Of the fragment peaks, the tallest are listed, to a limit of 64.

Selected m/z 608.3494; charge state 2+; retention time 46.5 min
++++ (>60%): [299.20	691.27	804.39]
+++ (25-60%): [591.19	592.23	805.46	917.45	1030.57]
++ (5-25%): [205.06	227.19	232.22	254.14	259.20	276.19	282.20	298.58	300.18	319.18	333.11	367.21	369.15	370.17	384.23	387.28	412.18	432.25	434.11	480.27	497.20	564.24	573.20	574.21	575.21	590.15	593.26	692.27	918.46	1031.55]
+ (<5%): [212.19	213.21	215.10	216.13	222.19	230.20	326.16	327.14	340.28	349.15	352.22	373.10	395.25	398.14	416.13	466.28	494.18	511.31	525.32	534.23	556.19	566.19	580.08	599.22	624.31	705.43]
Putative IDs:
#1 GQLILVC(cam)LSGR	confident
Elemental formula: C52H94N16O15S; Calculated mass: 1214.6805 Da; Mass error: +3.1 ppm; Explained intensity: 64%; Protein: Tryptophan synthase beta chain (trpB, P07600); Organism: Bacillus subtilis; Residues the ladder does not order: G1-Q2, G10-R11
Interpreted peaks: [(232.22, "y2"), (319.18, "y3"), (432.25, "y4"), (592.23, "y5"), (691.27, "y6"), (804.39, "y7"), (917.45, "y8"), (1030.57, "y9"), (299.20, "b3"), (412.18, "b4"), (525.32, "b5"), (624.31, "b6"), (215.10, "y2-NH3"), (282.20, "b3-NH3"), (395.25, "b4-NH3"), (384.23, "a4"), (593.26, "y5 isotope"), (692.27, "y6 isotope"), (805.46, "y7 isotope"), (918.46, "y8 isotope"), (1031.55, "y9 isotope")]

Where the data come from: Sample: Bacillus subtilis subsp. subtilis NCIB 3610 = ATCC 6051 = DSM 10. Recorded for this sample: strain: NCIB 3610; material: pellicle biofilm cells; time: 32 h. Protein cleavage by trypsin. Tandem mass spectra were obtained by HCD. Low-resolution MS/MS; allow 0.5 m/z on fragment masses.